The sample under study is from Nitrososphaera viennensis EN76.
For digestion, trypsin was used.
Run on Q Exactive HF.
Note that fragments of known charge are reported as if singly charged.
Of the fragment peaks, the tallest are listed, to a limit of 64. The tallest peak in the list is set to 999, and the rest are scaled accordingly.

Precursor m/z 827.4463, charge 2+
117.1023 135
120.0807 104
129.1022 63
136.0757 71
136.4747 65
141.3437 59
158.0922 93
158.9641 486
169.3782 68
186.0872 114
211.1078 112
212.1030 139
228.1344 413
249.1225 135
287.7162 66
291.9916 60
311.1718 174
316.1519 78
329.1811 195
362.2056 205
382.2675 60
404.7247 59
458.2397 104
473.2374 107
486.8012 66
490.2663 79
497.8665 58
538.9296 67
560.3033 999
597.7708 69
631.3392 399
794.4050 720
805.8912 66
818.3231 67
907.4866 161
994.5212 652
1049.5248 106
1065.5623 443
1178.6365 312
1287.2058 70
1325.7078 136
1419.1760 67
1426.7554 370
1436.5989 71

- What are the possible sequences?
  {"VQTFLASIYAPTSGAK": "secure"}

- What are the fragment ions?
  120.08: Imm-F; 129.10: y1-H2O; 136.08: Imm-Y; 211.11: b2-NH3; 228.13: b2; 249.12: internal-TF; 311.17: b3-H2O; 329.18: b3; 362.21: y4; 458.24: b4-H2O; 490.27: internal-QTFL; 560.30: y6; 631.34: y7; 794.41: y8; 907.49: y9; 994.52: y10; 1065.56: y11; 1178.64: y12; 1325.71: y13; 1426.76: y14

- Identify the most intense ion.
  m/z 560.3033 is y6: the last 6 residues (PTSGAK), charge 1+.

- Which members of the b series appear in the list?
  b2 and b3.

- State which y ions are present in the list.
  y4, y6, y7, y8, y9, y10, y11, y12, y13 and y14.